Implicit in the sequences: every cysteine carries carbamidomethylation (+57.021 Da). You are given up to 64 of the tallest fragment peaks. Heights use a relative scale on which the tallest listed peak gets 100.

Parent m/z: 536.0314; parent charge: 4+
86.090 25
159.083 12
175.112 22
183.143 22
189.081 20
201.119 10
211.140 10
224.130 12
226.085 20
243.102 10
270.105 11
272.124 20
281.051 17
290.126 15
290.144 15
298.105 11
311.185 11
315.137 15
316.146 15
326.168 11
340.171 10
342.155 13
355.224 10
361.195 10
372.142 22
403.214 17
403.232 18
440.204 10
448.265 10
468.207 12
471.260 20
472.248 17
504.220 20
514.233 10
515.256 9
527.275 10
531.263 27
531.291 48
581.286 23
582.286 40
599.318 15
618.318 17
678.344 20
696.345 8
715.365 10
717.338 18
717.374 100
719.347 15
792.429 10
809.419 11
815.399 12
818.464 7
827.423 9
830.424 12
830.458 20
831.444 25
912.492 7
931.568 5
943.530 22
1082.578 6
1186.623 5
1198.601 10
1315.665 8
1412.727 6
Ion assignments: y2 +DR = 290.144; y3 +I = 403.232; y4 +Q = 531.291; y5 +W = 717.374; y6 +L = 830.458; y7 +L = 943.530; b11 = 1198.601; b3-H2O = 272.124
Best match: TSTVDLPIENQLLWQIDR (highly likely, 90%)
Chemical formula: C95H153N25O31; Calculated mass: 2140.1164 Da; Mass error: -9.3 ppm; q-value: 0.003; From protein: Heat shock 70 kDa protein 4 (HSPA4, P34932); Location: 574-591; Observed mass: 2140.096 Da

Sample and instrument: The sample was obtained from Homo sapiens. Sample details: strain: 201B7 induced pluripotent stem cell line (passage 32); material: cell lysate tryptic digest. The digesting enzyme was trypsin. MS/MS acquired on TripleTOF 5600.